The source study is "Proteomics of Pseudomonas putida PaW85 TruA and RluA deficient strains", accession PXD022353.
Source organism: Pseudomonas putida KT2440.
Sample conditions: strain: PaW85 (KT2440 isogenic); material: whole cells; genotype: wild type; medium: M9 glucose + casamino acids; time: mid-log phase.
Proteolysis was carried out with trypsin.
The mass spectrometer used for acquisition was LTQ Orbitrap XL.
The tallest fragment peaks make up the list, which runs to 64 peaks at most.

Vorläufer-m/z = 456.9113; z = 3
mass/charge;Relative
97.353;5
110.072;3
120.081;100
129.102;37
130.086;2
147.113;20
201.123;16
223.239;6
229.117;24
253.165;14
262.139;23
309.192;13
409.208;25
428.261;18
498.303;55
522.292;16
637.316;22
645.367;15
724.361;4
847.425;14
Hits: {"LRLDFSDLFDK": "99%"}
Chemical formula: C63H97N15O19
Monoisotopic mass: 1367.7085 Da
Precursor mass error: +2.6 ppm
Intensity explained: 90%
Bond coverage: 7 of 10
Source protein: YhdP central domain-containing protein (PP_0938, Q88PB2)
Species: Pseudomonas putida
Precursor neutral mass: 1367.712 Da
Stretches of unproven order: L1-D4
Peak labels: y1 147.113, y2 262.139, y3 409.208, y4 522.292, y5 637.316, y6 724.361, b4 498.303, b5 645.367, b7 847.425, y1-H2O 129.102, y1-NH3 130.086, b2-NH3 253.165, int. LD-CO 201.123, int. LD 229.117, imm. F 120.081